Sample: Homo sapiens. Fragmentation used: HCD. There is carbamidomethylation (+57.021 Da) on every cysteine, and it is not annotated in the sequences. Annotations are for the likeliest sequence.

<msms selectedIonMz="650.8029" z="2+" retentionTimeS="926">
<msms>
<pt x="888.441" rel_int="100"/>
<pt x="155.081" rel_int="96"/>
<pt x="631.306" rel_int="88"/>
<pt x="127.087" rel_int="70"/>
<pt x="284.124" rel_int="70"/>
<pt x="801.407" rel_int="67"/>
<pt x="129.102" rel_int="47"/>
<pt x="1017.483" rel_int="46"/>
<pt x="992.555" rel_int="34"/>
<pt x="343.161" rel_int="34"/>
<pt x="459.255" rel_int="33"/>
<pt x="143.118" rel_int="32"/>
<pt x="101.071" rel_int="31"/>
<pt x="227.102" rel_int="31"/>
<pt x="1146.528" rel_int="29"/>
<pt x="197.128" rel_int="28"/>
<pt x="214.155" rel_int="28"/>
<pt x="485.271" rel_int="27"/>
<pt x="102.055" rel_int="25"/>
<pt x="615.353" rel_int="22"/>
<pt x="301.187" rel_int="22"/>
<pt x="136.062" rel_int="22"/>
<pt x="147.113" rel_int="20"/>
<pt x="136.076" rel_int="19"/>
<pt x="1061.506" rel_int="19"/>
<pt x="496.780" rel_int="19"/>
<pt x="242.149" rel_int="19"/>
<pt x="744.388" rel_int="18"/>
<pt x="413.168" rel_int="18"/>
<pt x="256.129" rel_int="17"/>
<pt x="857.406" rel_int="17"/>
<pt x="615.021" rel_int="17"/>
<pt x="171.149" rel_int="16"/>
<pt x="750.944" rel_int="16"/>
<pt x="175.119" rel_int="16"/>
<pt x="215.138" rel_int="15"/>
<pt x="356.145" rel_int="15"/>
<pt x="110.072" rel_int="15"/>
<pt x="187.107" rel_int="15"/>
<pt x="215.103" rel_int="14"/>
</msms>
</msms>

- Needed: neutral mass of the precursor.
  1299.591 Da, calculated as (m/z − 1.00728) × 2.

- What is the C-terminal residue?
  That is lysine (K).

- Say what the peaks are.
  147.113 y1 +K | 301.187 y3 +GP | 459.255 y5 +GT | 631.306 y7 +GD | 744.388 y8 +L | 801.407 y9 +G | 888.441 y10 +S | 1017.483 y11 +E | 1146.528 y12 +E | 155.081 b2 +GP | 284.124 b3 +E | 413.168 b4 +E | 129.102 y1-H2O | 127.087 a2 | 256.129 a3 | 227.102 int PE | 343.161 int GLGD | 356.145 int PEE | 102.055 immonium E

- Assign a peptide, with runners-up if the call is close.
  1. GPEESGLGDGTGPK (0.99)

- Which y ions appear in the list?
  y1, y3, y5, y7, y8, y9, y10, y11 and y12.